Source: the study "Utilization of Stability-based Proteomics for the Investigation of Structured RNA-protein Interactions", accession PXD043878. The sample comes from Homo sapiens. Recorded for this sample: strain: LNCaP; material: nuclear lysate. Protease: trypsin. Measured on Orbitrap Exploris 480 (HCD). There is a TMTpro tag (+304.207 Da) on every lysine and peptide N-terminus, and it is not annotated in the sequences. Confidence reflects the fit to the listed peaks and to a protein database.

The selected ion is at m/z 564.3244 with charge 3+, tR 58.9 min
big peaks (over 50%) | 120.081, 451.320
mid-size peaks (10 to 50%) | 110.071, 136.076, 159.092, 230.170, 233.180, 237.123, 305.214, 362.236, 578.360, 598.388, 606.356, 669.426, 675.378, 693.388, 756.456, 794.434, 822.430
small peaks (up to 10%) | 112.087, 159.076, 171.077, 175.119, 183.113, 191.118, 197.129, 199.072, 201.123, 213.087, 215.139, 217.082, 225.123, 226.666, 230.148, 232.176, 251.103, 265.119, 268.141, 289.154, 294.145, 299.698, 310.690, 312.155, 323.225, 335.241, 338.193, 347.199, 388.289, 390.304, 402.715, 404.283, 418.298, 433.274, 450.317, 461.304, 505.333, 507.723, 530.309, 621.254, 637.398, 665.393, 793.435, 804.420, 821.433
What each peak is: y1 +K 451.320, y2 +F 598.388, y2++ 299.698, y3 +A 669.426, y4 +S 756.456, b1 +G 362.236, b3 +PF 606.356, b4 +S 693.388, b5 +E 822.430, b4-H2O 675.378, b5-H2O 804.420, a3 578.360, a4 665.393, a5 794.434, internal SA 159.076, internal IS-H2O 183.113, internal SE-H2O 199.072, internal IS 201.123, internal SE 217.082, Imm-F 120.081, intact tag 305.214
Sequence: GPFSEISAFK [0.99]
Molecular formula: C67[13C]14H125N13[15N]4O21
Calculated monoisotopic mass: 1689.9587 Da
Mass error: -4.3 ppm
Intensity explained: 64%
Backbone bonds with an ion: 8 of 9
Precursor neutral mass: 1689.951 Da
Order not shown by the fragments: P2-F3